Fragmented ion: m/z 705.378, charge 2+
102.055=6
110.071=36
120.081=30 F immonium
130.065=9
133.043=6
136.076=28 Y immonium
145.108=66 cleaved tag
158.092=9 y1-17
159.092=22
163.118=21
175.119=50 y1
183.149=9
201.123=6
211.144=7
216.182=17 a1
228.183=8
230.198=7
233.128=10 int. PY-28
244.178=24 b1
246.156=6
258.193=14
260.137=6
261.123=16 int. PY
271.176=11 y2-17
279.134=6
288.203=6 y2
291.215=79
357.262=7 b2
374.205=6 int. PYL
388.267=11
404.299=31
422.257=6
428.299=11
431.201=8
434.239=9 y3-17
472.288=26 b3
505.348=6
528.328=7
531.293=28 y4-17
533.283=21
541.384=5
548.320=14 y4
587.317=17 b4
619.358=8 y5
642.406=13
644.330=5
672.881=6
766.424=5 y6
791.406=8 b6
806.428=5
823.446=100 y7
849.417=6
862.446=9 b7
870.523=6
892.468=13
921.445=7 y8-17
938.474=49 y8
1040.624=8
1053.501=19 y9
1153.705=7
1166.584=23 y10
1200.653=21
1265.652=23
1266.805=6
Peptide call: [iTRAQ4plex]-VLDN[Deamidated]GFAPYLR
P(correct): 99%
Lower-ranked matches: none found
Mods: an iTRAQ 4-plex tag on the N-terminus and deamidation on N4; Chemical formula: C63[13C]3H100N15[15N]O18; Calculated mass: 1408.7473 Da; Intensity explained: 56%; Taxon: Mus musculus; Precursor neutral mass: 1408.741 Da; Stretches of unproven order: P8-Y9

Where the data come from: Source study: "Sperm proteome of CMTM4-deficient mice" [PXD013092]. Species: Mus musculus. Recorded for this sample: material: sperm; itraq mix: Cmtm4 knockout and wild type. enzyme=trypsin. Measured on Q Exactive.